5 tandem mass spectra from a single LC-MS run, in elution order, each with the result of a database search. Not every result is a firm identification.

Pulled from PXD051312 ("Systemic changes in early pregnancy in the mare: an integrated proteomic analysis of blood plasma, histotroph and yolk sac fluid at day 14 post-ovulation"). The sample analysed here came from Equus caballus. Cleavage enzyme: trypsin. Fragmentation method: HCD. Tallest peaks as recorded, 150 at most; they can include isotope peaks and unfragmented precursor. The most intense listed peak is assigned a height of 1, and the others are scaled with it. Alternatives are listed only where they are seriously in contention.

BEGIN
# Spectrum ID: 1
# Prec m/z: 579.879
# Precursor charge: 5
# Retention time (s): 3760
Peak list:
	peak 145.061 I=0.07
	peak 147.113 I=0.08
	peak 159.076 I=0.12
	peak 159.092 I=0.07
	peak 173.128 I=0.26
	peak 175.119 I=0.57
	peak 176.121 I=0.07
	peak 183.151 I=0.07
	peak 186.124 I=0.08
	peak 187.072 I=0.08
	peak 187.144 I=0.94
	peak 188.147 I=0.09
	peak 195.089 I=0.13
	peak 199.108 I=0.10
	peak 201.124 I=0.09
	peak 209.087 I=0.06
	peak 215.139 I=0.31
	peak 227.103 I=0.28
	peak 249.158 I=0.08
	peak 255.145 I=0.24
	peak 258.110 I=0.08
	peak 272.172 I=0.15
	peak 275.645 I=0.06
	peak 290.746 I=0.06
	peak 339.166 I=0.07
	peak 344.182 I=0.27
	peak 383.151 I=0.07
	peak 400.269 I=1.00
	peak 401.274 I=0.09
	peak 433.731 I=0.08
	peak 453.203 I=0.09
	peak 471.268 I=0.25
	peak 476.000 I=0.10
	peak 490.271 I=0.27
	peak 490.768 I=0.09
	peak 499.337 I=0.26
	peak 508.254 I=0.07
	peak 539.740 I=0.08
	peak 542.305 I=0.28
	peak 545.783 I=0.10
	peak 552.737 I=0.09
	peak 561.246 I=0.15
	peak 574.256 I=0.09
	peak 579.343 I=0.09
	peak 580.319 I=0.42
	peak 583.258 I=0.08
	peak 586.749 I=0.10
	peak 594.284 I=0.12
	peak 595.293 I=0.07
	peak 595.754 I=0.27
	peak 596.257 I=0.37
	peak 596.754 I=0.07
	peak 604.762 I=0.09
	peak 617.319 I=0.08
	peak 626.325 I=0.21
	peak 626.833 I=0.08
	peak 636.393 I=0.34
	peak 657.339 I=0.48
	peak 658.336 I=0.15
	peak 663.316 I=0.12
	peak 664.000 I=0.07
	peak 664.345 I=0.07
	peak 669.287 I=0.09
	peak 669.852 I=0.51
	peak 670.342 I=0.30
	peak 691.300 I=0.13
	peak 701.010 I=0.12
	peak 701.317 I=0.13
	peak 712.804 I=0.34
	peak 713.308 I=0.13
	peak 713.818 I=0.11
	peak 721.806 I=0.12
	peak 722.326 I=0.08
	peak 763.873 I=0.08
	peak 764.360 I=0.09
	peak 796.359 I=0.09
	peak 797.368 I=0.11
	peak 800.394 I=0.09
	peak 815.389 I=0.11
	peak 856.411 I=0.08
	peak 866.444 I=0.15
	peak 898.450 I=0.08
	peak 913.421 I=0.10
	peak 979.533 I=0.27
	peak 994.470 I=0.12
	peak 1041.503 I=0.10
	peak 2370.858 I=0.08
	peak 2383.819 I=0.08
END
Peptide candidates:
1) HGGMRDLHESSFSLSGSQ[Deamidated]IDDHVPKR picked at isotope +2 (0.45)
2) HGGMRDLHESSFSLSGSQIDDHVPKR picked at isotope +3 (0.40)
Source protein: Dihydropyrimidinase-related protein 5 (DPYSL5, F6QRB4); Species: Equus caballus
Explained peaks (top candidate):
mz,ion
175.119,y1
400.269,y3
499.337,y4
636.393,y5
866.444,y7
433.731,y7^2+
979.533,y8
490.271,y8^2+
670.342,y12^2+
664.000,y18^3+
195.089,b2
383.151,b4
545.783,y9-18^2+
595.754,b11-17^2+
669.287,b12-17^2+
712.804,b13-17^2+
176.121,y1 M+1
401.274,y3 M+1
490.768,y8^2+ M+1
596.257,b11-17^2+ M+1
596.754,b11-17^2+ M+2
713.308,b13-17^2+ M+1

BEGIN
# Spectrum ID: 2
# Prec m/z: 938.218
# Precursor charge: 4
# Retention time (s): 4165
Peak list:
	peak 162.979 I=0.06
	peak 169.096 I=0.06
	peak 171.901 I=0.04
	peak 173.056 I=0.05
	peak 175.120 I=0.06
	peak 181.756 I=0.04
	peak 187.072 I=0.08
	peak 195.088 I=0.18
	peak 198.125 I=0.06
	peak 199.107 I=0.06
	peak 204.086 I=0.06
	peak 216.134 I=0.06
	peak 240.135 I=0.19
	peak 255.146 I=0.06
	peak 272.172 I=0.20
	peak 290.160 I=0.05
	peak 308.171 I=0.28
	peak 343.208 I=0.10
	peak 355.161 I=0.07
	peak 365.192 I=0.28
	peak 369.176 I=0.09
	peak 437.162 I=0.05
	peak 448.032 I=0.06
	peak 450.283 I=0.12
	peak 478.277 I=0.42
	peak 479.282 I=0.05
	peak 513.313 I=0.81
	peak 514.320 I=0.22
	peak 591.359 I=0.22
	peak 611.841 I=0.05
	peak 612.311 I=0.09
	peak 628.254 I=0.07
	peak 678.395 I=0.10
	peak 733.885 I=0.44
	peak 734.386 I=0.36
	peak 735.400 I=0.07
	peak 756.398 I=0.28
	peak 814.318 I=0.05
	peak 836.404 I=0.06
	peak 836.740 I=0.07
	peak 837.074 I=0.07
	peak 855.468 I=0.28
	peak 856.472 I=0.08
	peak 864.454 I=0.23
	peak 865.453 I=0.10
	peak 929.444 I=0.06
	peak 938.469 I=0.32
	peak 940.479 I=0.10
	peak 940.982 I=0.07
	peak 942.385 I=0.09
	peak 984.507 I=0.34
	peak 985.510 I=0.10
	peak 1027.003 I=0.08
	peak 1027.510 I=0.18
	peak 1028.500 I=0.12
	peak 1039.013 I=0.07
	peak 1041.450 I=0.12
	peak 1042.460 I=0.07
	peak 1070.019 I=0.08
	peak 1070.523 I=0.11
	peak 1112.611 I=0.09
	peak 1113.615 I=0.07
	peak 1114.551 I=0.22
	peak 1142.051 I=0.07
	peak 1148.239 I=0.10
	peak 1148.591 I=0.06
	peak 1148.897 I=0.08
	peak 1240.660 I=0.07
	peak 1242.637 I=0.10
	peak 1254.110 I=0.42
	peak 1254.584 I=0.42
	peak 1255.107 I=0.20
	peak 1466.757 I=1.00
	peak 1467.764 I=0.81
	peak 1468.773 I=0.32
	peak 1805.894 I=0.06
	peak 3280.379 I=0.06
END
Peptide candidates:
1) LGHGLLSGEYSKPAAESGDGEQVPEQKEVQDGIAPR picked at isotope +1 (0.99)
Mods: none; Formula: C160H254N46O58; Monoisotopic mass: 3747.8340 Da; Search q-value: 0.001; Source protein: Ubiquitin carboxyl-terminal hydrolase (USP5, A0A9L0TL35); Species: Equus caballus
Explained peaks:
mz,ion
175.120,y1
272.172,y2
343.208,y3
513.313,y5
756.398,y7
855.468,y8
984.507,y9
1112.611,y10
1240.660,y11
1466.757,y13
733.885,y13^2+
940.479,y17^2+
1070.019,y20^2+
1254.110,y24^2+
836.404,y24^3+
308.171,b3
365.192,b4
478.277,b5
591.359,b6
678.395,b7
864.454,b9
1027.510,b10
1114.551,b11
1242.637,b12
1142.051,b23^2+
255.146,y2-17
1805.894,y16-17
290.160,b3-18
450.283,a5
169.096,PA internal
173.056,GD internal
187.072,GE internal
195.088,GH internal
198.125,SK-18 internal
216.134,SK internal
240.135,PAA internal
355.161,PEQ internal
369.176,PAAE internal
479.282,b5 M+1
514.320,y5 M+1
734.386,y13^2+ M+1
836.740,y24^3+ M+1
837.074,y24^3+ M+2
856.472,y8 M+1
865.453,b9 M+1
940.982,y17^2+ M+1
985.510,y9 M+1
1070.523,y20^2+ M+1
1113.615,y10 M+1
1467.764,y13 M+1
1468.773,y13 M+2

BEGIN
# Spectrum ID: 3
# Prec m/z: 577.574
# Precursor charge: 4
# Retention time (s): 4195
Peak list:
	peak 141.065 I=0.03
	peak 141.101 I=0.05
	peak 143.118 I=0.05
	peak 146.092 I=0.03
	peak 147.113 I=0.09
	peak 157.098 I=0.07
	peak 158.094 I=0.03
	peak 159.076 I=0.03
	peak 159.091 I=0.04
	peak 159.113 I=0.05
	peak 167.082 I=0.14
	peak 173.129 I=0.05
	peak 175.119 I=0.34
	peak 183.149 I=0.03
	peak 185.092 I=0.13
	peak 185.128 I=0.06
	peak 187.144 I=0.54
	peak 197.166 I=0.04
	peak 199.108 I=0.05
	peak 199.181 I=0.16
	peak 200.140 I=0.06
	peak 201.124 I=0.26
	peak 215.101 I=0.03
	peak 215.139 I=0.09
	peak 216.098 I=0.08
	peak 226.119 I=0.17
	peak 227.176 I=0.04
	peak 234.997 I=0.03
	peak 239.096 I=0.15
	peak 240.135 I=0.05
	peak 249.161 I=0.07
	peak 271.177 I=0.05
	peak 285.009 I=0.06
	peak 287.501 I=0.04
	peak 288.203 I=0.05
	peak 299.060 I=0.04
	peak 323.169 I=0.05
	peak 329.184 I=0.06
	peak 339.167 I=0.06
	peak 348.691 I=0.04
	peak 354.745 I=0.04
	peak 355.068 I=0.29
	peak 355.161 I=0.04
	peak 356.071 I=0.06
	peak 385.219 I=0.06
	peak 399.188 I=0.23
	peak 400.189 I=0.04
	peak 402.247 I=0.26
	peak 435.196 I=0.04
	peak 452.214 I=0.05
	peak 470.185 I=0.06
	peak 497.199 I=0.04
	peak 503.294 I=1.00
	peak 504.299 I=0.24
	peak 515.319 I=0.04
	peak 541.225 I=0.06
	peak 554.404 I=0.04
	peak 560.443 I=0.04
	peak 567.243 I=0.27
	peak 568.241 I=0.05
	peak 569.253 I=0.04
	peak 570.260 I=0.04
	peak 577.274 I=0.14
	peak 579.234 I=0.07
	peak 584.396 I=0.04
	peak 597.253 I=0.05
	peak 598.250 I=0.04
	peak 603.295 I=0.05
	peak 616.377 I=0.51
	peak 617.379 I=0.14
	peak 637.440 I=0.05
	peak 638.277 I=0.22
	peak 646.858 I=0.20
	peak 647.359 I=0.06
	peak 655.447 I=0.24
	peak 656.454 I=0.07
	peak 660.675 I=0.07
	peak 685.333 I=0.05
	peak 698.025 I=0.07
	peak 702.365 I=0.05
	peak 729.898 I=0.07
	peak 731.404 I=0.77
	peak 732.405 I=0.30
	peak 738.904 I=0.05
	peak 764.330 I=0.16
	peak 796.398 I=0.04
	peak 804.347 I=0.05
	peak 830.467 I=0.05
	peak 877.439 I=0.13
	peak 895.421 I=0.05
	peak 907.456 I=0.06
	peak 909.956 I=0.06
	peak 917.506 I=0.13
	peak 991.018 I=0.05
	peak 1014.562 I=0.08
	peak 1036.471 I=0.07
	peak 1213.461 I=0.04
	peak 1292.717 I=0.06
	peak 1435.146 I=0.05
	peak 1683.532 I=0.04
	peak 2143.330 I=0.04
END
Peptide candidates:
1) KKILATPPQEDAPSVN[Deamidated]ITNIR picked at isotope +1 (0.90)
Mods: deamidation on N16; Formula: C101H172N28O33; Monoisotopic mass: 2305.2642 Da; Source protein: Transketolase (TKT, A0A9L0SW60); Species: Equus caballus
Explained peaks:
mz,ion
175.119,y1
288.203,y2
402.247,y3
503.294,y4
616.377,y5
731.404,y6
830.467,y7
917.506,y8
1014.562,y9
554.404,b5
655.447,b6
1292.717,b12
646.858,b12^2+
738.904,b14^2+
158.094,y1-17
271.177,y2-17
385.219,y3-17
637.440,b6-18
729.898,b14-18^2+
157.098,PS-28 internal
167.082,PS-18 internal
185.092,PS internal
185.128,LA internal
187.144,IT-28 internal
199.108,TP internal
199.181,IL-28 internal
215.101,VN[Deamidated] internal
215.139,IT internal
216.098,TN internal
226.119,PQ internal
227.176,IL internal
323.169,PPQ internal
329.184,ITN internal
355.161,PQE internal
399.188,PSVN[Deamidated] internal
452.214,PPQE internal
470.185,PQED internal
541.225,PQEDA internal
567.243,PPQED internal
638.277,PPQEDA internal
400.189,PSVN[Deamidated] internal M+1
504.299,y4 M+1
568.241,PPQED internal M+1
617.379,y5 M+1
647.359,b12^2+ M+1
656.454,b6 M+1
732.405,y6 M+1

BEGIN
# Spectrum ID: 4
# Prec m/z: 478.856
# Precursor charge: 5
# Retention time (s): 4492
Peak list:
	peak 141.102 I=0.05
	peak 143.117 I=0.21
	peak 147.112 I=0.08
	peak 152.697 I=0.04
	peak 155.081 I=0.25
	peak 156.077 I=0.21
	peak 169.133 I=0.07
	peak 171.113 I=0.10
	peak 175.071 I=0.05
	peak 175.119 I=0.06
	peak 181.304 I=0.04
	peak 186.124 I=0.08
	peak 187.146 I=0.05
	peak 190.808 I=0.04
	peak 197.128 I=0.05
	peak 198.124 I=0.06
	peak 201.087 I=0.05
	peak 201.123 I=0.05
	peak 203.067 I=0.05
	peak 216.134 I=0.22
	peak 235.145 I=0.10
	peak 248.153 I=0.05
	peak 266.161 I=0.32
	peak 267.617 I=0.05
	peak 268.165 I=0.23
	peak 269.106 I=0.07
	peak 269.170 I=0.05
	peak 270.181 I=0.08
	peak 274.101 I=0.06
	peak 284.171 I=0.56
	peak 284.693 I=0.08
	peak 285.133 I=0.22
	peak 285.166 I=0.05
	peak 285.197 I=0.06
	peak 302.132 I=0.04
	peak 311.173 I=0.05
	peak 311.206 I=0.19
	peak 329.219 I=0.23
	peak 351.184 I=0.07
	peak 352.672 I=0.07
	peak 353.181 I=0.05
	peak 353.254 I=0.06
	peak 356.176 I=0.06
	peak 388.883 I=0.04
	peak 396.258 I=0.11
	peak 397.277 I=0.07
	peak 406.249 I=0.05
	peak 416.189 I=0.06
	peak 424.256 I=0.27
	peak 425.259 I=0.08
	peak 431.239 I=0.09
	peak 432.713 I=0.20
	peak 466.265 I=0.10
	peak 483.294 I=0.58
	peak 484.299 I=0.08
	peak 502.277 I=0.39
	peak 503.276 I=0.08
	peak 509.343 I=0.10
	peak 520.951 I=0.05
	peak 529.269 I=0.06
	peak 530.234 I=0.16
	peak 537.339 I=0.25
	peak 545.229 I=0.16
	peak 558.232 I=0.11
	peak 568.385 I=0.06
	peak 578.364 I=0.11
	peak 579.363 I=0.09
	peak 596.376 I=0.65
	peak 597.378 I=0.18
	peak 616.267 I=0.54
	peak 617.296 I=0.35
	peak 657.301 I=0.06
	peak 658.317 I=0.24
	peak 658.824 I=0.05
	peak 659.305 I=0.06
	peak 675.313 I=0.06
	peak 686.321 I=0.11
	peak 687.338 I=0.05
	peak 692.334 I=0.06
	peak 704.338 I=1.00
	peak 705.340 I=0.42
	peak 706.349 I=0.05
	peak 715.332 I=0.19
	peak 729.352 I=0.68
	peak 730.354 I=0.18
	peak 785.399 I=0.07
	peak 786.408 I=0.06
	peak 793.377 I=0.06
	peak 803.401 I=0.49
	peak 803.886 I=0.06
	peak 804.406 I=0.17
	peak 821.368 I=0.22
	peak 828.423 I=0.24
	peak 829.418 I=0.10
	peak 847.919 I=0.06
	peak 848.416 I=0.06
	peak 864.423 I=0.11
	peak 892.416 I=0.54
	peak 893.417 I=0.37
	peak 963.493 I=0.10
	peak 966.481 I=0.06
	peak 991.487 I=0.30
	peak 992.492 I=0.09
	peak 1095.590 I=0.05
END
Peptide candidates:
1) SKLPGIVAEGRSDLYVSDAFHK picked at isotope +1 (0.99)
Mods: none; Formula: C107H169N29O33; Monoisotopic mass: 2388.2438 Da; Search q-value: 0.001; Source protein: Antithrombin-III (SERPINC1, A0A9L0S3J2); Species: Equus caballus
Explained peaks:
mz,ion
147.112,y1
284.171,y2
431.239,y3
502.277,y4
617.296,y5
704.338,y6
352.672,y6^2+
803.401,y7
966.481,y8
847.919,y15^2+
216.134,b2
329.219,b3
483.294,b5
596.376,b6
266.161,y2-18
686.321,y6-18
785.399,y7-18
803.886,y14-17^2+
198.124,b2-18
311.206,b3-18
466.265,b5-17
578.364,b6-18
568.385,a6
268.165,LPG internal
270.181,GIV internal
274.101,SDA internal
302.132,VSD internal
396.258,KLPG internal
416.189,GRSD internal
269.170,LPG internal M+1
484.299,b5 M+1
503.276,y4 M+1
579.363,b6-18 M+1
597.378,b6 M+1
705.340,y6 M+1
706.349,y6 M+2
786.408,y7-18 M+1
804.406,y7 M+1
848.416,y15^2+ M+1

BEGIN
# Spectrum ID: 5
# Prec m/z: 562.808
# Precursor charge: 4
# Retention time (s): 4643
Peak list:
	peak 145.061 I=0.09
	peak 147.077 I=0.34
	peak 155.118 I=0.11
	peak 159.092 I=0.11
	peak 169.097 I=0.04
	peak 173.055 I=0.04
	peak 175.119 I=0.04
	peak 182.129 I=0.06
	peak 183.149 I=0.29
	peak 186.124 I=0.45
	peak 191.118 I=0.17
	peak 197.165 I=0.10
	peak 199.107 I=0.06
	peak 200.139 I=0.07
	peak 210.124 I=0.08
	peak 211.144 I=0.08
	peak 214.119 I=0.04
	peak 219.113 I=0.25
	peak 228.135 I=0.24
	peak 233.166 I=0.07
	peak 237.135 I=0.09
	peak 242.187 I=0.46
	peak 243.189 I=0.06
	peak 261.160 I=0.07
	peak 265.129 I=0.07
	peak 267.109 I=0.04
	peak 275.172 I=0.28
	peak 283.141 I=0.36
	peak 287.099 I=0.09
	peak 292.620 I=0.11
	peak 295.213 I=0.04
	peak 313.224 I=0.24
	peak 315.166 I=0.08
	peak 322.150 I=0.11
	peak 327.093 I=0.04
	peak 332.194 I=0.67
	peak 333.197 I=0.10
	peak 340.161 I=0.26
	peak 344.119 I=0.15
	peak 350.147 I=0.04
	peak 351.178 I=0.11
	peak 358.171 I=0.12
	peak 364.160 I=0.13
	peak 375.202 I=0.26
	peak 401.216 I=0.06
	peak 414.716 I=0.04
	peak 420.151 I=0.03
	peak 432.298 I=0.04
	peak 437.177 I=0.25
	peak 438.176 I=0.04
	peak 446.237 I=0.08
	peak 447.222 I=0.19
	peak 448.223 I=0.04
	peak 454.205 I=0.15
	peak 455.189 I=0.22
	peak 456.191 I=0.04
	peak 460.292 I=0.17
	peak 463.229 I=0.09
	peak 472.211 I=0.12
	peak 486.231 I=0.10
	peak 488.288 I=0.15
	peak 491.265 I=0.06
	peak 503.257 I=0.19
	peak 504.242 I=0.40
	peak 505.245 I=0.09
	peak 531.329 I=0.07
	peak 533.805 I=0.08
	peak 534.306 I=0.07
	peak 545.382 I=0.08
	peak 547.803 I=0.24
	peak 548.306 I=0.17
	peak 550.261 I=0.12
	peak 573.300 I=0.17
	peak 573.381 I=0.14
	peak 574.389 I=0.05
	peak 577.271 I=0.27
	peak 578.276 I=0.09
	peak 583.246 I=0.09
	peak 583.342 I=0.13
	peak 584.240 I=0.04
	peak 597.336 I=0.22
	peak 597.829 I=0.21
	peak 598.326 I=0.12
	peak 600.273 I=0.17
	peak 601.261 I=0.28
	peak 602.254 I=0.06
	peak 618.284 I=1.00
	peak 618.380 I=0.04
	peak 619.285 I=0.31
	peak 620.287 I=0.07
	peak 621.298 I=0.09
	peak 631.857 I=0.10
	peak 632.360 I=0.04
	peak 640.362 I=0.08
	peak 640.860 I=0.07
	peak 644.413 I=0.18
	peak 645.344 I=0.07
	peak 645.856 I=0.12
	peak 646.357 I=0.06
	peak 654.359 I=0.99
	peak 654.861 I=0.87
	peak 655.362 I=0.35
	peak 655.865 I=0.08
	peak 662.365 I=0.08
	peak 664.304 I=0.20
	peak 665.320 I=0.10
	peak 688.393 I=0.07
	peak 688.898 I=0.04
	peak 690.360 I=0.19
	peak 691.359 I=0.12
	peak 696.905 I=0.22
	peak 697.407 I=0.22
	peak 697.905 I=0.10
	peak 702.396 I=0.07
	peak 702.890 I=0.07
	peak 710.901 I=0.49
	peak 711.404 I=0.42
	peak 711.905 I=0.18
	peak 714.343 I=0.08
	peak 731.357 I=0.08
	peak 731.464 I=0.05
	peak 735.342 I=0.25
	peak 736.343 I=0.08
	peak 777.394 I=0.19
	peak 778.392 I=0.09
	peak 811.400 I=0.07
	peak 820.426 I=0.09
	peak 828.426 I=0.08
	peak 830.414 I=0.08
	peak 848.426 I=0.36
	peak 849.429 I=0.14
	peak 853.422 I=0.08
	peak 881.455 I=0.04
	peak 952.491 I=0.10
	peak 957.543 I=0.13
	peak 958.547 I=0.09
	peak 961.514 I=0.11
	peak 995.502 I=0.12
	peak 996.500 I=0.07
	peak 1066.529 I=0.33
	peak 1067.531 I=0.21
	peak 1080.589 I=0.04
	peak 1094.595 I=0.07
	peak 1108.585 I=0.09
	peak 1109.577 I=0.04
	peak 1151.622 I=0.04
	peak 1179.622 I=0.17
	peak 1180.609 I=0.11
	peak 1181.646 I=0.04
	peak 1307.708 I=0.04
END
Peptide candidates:
1) LKAFLASPEHVNLPINGN[Deamidated]GKQ (0.65)
2) LKAFLASPEHVNLPIN[Deamidated]GNGKQ (0.35)
Source protein: Glutathione S-transferase (LOC100053249, F6VSN2); Species: Equus caballus
Explained peaks (top candidate):
mz,ion
147.077,y1
275.172,y2
332.194,y3
447.222,y4
504.242,y5
618.284,y6
828.426,y8
414.716,y8^2+
242.187,b2
313.224,b3
460.292,b4
573.381,b5
644.413,b6
957.543,b9
1094.595,b10
547.803,b10^2+
597.336,b11^2+
1307.708,b12
654.359,b12^2+
710.901,b13^2+
315.166,y3-17
601.261,y6-17
714.343,y7-17
811.400,y8-17
995.502,y19-17^2+
295.213,b3-18
432.298,a4
545.382,a5
145.061,GN[Deamidated]-28 internal
173.055,GN[Deamidated] internal
183.149,LP-28 internal
186.124,GK internal
191.118,AF-28 internal
200.139,KA internal
211.144,LP internal
214.119,VN internal
219.113,AF internal
228.135,NL internal
233.166,FL-28 internal
237.135,HV internal
261.160,FL internal
267.109,EH internal
287.099,NGN[Deamidated] internal
344.119,NGN[Deamidated]G internal
351.178,HVN internal
358.171,GN[Deamidated]GK internal
364.160,PEH internal
463.229,PEHV internal
577.271,PEHVN internal
690.360,PEHVNL internal
243.189,b2 M+1
333.197,y3 M+1
448.223,y4 M+1
505.245,y5 M+1
548.306,b10^2+ M+1
574.389,b5 M+1
578.276,PEHVN internal M+1
619.285,y6 M+1
620.287,y6 M+2
654.861,b12^2+ M+1
655.362,b12^2+ M+2
655.865,b12^2+ M+3
691.359,PEHVNL internal M+1
711.404,b13^2+ M+1
711.905,b13^2+ M+2
958.547,b9 M+1